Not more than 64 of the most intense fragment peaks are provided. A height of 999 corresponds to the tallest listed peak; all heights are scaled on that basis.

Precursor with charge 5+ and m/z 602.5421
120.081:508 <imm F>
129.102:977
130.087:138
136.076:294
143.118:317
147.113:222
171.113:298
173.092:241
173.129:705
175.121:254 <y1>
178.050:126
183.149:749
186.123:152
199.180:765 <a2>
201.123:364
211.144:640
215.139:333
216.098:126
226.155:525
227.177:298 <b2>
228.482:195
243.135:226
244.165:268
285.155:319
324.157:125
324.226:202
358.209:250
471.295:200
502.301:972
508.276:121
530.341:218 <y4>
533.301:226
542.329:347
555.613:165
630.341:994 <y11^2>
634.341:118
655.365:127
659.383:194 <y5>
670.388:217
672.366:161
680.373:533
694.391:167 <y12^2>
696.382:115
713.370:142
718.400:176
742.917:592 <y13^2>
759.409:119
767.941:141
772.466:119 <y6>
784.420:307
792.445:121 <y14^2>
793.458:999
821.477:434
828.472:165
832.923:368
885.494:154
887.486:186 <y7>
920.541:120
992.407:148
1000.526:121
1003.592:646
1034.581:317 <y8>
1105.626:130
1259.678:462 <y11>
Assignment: ILEASQLKETLQAVPKPGAFDLEQVKR - 90%
Calculated monoisotopic mass: 3007.6706 Da
Error: +1.2 ppm
Explained intensity: 25%
Backbone bonds with an ion: 11 of 26
Precursor neutral mass: 3007.674 Da
Order not fixed by the main ion series: E3-A13, P17-A19, Q24-K26

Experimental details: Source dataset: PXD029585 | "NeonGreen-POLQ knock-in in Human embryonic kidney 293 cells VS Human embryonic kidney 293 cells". Material from Homo sapiens was analysed. Conditions of this sample: strain: HEK-293T; material: nuclear extract; extract: mNeonGreen-Trap immunoprecipitation. The protein sample was treated with trypsin for digestion. MS instrument: Orbitrap Exploris 480 | fragmentation: HCD.